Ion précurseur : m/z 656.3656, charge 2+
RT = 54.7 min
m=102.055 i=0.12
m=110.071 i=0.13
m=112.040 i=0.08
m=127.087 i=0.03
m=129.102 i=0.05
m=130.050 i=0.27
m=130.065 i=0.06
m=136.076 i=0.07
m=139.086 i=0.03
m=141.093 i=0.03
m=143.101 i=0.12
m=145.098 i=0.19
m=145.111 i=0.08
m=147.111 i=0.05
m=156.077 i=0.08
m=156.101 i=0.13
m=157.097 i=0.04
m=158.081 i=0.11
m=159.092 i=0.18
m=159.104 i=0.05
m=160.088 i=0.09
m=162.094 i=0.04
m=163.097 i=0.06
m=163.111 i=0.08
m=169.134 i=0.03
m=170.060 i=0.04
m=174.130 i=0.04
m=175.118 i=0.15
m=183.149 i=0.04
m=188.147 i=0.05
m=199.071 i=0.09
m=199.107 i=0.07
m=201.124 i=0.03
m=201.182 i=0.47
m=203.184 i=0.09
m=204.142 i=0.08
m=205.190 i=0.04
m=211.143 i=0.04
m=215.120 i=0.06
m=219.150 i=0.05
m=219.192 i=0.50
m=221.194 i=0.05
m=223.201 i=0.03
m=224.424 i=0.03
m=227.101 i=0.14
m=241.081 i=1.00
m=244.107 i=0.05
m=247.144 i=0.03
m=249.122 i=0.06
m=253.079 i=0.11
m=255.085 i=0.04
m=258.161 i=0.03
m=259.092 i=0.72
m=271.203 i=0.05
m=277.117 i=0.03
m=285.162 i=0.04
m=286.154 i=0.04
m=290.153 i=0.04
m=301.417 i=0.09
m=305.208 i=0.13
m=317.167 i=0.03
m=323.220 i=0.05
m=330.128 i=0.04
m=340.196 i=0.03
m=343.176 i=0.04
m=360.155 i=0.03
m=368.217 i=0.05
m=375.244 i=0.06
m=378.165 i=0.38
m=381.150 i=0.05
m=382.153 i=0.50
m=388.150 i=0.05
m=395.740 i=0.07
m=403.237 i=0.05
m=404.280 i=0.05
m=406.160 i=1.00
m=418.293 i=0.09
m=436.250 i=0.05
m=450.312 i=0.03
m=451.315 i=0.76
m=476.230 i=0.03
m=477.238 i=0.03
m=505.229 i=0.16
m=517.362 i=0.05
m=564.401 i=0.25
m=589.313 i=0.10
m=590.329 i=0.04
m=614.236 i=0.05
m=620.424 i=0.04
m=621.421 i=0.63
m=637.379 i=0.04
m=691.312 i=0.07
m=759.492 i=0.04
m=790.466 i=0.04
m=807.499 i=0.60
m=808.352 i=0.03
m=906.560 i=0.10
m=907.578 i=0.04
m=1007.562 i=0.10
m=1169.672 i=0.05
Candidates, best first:
1) (+42.01)-SEFVWGLK(+304.21) | secure, 99%
Mods: acetylation on the N-terminus and an iTRAQ 8-plex tag on K8
Formula: C56[13C]7H94N13[15N]O16
Calculated monoisotopic mass: 1310.7177 Da
Mass error: -0.8 ppm
Bonds covered: 7 of 7
Protein: Myotrophin (C7M84_004266, A0A423TKX6)
Residues: 2-9
Protein's organism: Penaeus vannamei
Neutral mass: 1310.717 Da
Residues the ladder does not order: none
Fragment assignments: a1 102.055; b1 130.050; W immonium 159.092; internal FV-CO 219.150; b2-H2O 241.081; internal WG 244.107; internal FV 247.144; internal EF-CO 249.122; internal VW-CO 258.161; b2 259.092; internal EF 277.117; internal VW 286.154; internal VWG 343.176; a3 378.165; b3-H2O 388.150; y4-NH3²⁺ 395.740; b3 406.160; y1 451.315; b4 505.229; y2 564.401; y3 621.421; b5 691.312; y4-NH3 790.466; y4 807.499; y5 906.560

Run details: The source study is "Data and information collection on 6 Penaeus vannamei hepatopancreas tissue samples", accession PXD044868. organism=Penaeus vannamei. The sample: material: hepatopancreas; treatment: white spot syndrome virus infection; time: 12 h post infection. The proteins underwent trypsin digestion. The mass spectrometer used for acquisition was Q Exactive HF.